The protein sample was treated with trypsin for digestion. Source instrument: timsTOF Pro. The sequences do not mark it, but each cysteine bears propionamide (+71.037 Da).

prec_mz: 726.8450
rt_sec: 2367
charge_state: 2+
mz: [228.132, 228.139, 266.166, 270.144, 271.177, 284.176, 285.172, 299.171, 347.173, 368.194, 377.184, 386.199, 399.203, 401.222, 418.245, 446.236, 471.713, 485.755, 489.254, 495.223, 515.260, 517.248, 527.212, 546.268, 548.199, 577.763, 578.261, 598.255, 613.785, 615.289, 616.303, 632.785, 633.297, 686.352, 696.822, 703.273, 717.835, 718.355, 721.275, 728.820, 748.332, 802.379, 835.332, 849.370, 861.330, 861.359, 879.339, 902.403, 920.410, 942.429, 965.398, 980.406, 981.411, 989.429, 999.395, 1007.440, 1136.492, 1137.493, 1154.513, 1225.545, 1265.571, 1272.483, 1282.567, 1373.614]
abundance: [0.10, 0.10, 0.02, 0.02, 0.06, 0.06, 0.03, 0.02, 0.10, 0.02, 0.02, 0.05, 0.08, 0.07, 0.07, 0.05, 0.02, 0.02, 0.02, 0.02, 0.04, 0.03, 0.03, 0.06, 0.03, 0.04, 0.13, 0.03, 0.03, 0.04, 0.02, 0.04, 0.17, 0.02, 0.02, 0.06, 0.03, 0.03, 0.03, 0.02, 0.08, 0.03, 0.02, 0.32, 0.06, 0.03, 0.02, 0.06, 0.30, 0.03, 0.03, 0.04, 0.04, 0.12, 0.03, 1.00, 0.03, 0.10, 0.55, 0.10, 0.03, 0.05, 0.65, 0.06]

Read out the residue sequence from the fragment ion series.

Precursor (2+) at m/z 726.8450: neutral mass 1451.675 Da.

The y series is read from the C-terminus and starts from water plus a proton (19.018):
y2 284.176: +265.158 = a gap that could be H + K
y3 399.203: +115.027 = D
y4 546.268: +147.065 = F
y5 633.297: +87.029 = S
y6 748.332: +115.035 = D
y7 849.370: +101.038 = T
y8 920.410: +71.040 = A
y9 1007.440: +87.030 = S
y10 1154.513: +147.073 = F
y11 1225.545: +71.032 = A
y12 1282.567: +57.022 = G
The whole peptide (MH+) lies 170.12 above the last y ion, matching a gap that could be A + V, or G + L/I

The b ions, taken from the N-terminus, build up from a proton (1.007):
b(n) 228.132: +227.125 = a gap that could be A + R, or L/I + N, or Q + V
b(n) 299.171: +71.039 = A
b(n) 446.236: +147.065 = F

That gives <gap 170.12>GAFSATDSFD<gap 265.158>; these steps do not settle the rest.

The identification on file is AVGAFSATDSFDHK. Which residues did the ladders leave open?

- AV: calculated 170.106, observed 170.12
- HK: calculated 265.154, observed 265.158
Whole peptide: calculated 1451.668 Da, measured 1451.675.

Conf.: near certain, 99%
Fragment ions: 228.132 -> b3; 271.177 -> a4; 284.176 -> y2; 299.171 -> b4; 377.184 -> internal AFSA; 399.203 -> y3; 418.245 -> a5; 446.236 -> b5; 495.223 -> y9-H2O²⁺; 515.260 -> b6-H2O; 546.268 -> y4; 577.763 -> y10²⁺; 615.289 -> y5-H2O; 632.785 -> y12-H2O²⁺; 633.297 -> y5; 717.835 -> parent-H2O²⁺; 748.332 -> y6; 802.379 -> b9-H2O; 849.370 -> y7; 902.403 -> y8-H2O; 920.410 -> y8; 989.429 -> y9-H2O; 1007.440 -> y9; 1136.492 -> y10-H2O; 1137.493 -> y10-NH3; 1154.513 -> y10; 1225.545 -> y11; 1282.567 -> y12